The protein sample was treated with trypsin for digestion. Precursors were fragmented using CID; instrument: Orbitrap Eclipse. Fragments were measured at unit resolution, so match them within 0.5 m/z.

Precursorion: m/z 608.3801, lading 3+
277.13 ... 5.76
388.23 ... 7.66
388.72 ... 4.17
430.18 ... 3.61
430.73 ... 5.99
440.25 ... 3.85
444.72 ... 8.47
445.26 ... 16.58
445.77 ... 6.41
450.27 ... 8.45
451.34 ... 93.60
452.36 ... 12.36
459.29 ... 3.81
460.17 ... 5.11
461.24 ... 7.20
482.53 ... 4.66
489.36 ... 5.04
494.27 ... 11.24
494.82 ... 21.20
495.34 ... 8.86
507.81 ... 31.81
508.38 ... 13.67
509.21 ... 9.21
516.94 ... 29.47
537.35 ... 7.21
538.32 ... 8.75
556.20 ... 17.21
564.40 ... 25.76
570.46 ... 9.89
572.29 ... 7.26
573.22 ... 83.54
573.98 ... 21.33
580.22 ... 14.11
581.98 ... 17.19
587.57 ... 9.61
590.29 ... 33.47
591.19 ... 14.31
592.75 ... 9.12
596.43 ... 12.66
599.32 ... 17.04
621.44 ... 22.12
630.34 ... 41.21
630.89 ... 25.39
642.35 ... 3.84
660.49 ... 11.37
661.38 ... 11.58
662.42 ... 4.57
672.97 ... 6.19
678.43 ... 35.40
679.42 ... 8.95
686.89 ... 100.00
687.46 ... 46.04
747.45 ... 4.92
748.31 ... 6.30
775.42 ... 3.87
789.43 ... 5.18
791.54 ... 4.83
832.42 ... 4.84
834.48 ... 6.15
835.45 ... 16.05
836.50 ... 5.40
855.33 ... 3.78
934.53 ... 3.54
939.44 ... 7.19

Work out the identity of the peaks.
y1 at 451.34, y2 at 564.40, y3 at 621.44, y4 at 678.43, y5 at 791.54, b7 at 832.42, b9^2+ at 516.94, b10^2+ at 573.22, b12^2+ at 630.34, b13^2+ at 686.89, y4-H2O at 660.49, y4-NH3 at 661.38, b9-H2O^2+ at 507.81, y1 iso1 at 452.36, y4-NH3 iso1 at 662.42, y4 iso1 at 679.42

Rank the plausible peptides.
  [+304.2071]-AGGASLASLLGGIK[+304.2071]	99%

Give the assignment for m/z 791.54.
m/z: 791.54 | Ion: y5 | Description: the last 5 residues (LGGIK), charge 1+